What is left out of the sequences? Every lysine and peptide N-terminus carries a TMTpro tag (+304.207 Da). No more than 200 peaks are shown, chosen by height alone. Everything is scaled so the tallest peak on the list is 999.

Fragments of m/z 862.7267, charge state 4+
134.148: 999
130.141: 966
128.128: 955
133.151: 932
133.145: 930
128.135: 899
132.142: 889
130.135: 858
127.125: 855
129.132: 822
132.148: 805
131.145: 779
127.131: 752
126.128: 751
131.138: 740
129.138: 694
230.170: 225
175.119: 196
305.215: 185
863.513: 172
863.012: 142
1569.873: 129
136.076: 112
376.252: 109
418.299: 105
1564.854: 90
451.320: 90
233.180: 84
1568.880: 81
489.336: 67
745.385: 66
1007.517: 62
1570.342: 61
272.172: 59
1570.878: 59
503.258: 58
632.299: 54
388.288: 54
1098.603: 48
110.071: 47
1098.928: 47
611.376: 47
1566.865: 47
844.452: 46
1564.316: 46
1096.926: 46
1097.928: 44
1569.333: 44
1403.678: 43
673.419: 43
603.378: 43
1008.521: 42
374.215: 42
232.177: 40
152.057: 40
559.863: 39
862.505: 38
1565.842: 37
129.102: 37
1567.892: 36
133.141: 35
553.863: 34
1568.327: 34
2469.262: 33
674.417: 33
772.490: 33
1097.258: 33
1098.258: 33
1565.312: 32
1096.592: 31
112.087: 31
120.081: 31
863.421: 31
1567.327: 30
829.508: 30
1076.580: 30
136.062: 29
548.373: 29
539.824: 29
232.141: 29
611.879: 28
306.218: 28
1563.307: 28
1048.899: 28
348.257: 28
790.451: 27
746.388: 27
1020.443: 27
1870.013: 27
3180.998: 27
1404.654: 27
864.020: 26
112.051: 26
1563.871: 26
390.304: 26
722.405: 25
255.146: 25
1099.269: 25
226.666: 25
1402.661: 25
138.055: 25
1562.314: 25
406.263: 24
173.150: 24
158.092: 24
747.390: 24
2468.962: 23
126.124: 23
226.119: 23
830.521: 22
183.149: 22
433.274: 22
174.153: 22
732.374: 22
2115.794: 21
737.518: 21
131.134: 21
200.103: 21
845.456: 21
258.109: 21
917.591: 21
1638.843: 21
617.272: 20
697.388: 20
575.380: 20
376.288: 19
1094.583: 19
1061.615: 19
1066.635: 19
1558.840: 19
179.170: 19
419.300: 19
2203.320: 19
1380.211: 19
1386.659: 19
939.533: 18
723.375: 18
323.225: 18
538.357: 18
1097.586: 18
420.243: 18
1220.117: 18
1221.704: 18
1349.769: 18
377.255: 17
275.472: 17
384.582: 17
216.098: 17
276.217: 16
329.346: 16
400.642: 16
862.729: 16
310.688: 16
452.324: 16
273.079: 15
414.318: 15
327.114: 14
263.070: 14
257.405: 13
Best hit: AINAKDQTEATQEKYVLEEAQR (near certain)
Chemical formula: C131[13C]21H250N34[15N]6O49; Calculated monoisotopic mass: 3446.8827 Da; Bond coverage: 13 of 21; Measured neutral mass: 3446.878 Da; Order taken from the database: A4-K5, Q7-E9, A10-K14, A20-Q21
Fragment matches: imm(R-NH3) at 112.087 | reporter at 126.124 | reporter at 126.128 | reporter at 127.125 | reporter at 127.131 | reporter at 128.128 | reporter at 128.135 | reporter at 129.132 | reporter at 129.138 | reporter at 130.135 | reporter at 130.141 | reporter at 131.134 | reporter at 131.138 | reporter at 131.145 | reporter at 132.142 | reporter at 132.148 | reporter at 133.141 | reporter at 133.145 | reporter at 133.151 | reporter at 134.148 | imm(Y) at 136.076 | y1-NH3 at 158.092 | y1 at 175.119 | whole tag at 305.215 | whole tag isotope at 306.218 | a1 at 348.257 | y3 at 374.215 | b1 at 376.252 | b1 isotope at 377.255 | b2 at 489.336 | y4 at 503.258 | b5(2+) at 553.863 | a3 at 575.380 | b3 at 603.378 | b6(2+) at 611.376 | b6(2+) isotope at 611.879 | y5 at 632.299 | y6 at 745.385 | y6 isotope at 746.388 | y6 2nd isotope at 747.390 | b9(2+) at 790.451 | y7 at 844.452 | y7 isotope at 845.456 | parent(4+) at 862.729 | b17(3+) at 939.533 | y8 at 1007.517 | y8 isotope at 1008.521 | b20-NH3(2+) at 1564.854

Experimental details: Origin (species): Homo sapiens. Sample conditions: strain: LNCaP; material: nuclear lysate. Enzyme: trypsin. Data were collected with HCD fragmentation on Orbitrap Exploris 480.